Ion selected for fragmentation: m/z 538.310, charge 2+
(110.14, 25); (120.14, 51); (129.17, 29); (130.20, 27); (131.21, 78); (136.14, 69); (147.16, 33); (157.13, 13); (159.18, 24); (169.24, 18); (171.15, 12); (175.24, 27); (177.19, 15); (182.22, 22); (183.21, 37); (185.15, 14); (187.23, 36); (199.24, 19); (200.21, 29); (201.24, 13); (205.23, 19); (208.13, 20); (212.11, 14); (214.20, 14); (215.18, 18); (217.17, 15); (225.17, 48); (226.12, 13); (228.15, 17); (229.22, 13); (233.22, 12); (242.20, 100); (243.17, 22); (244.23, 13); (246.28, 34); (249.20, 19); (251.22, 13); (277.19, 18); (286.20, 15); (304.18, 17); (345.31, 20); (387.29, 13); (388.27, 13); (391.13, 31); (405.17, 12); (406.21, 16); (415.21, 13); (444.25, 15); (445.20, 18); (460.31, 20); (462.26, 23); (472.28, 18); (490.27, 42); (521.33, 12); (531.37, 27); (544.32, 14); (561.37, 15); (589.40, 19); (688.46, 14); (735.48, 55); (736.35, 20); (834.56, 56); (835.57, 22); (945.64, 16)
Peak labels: b2 (242.20), y8 (834.56), y7 (735.48), imm. F (120.14), b2-NH3 (225.17), y2 (246.28), y1 (147.16), y1-H2O (129.17), y5 (531.37), y8 iso1 (835.57), y7 iso1 (736.35), y4 (460.31), y3 (345.31), a2 (214.20)
Leading candidate: IQVGFADVVK
Certainty: 99%
Could also be: none found
Elemental formula: C50H82N12O14
Calculated mass: 1074.6073 Da
Share of listed intensity explained: 34%
Cleavages seen: 7 of 9
Protein's organism: Apis mellifera

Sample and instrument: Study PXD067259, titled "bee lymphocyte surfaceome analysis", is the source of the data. Organism(s): Apis mellifera. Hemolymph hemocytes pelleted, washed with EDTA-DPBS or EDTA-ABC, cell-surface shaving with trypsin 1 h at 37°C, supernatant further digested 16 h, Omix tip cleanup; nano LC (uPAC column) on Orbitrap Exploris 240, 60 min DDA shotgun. Conditions of this sample: material: hemocytes; extract: cell-surface tryptic shaving peptides. The digestion used trypsin. Which instrument and fragmentation? Orbitrap Exploris 240 and HCD. MS2 resolution: low (0.5 m/z tolerance).